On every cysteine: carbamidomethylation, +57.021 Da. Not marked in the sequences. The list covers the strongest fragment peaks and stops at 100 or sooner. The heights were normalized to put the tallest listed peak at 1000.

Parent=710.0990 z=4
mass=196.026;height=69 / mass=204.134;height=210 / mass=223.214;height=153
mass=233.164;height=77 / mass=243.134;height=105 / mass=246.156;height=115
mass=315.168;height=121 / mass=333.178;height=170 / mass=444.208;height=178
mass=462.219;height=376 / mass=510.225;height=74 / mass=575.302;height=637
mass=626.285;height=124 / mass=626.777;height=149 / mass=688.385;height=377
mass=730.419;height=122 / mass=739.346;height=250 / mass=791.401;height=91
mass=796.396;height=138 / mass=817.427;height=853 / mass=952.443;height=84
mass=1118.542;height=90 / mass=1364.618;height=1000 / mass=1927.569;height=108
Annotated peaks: 204.13 -> y2 | 333.18 -> y3 | 462.22 -> y4 | 575.30 -> y5 | 688.39 -> y6 | 817.43 -> y7 | 1118.54 -> y10 | 1364.62 -> b12 | 739.35 -> b13^2 | 315.17 -> y3-18 | 444.21 -> y4-18 | 952.44 -> b17-18^2 | 243.13 -> int(LE)
Peptide: GNLHGFDQHMNLLLEDSVEILEEGK (90%)
Elemental formula: C123H193N33O42S; Monoisotopic mass: 2836.3702 Da; Explained intensity: 78%; Cleavages seen: 9 of 24; Protein: Putative snRNP Sm-like protein (NVIE_008740, A0A060HNF5); Order not shown by the fragments: G1-L12, L14-E15, D16-V18, G24-K25

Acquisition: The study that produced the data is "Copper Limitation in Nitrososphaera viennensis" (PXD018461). In terms of species, the sample is from Nitrososphaera viennensis EN76. Conditions of this sample: strain: EN76; material: cells; treatment: copper limitation (TETA chelator); time: 13 days; extract: TRIzol protein extract. Proteolysis was carried out with trypsin. Tandem mass spectra were obtained on Q Exactive Plus. Fragments with a clear isotope pattern were recalculated as singly charged ions.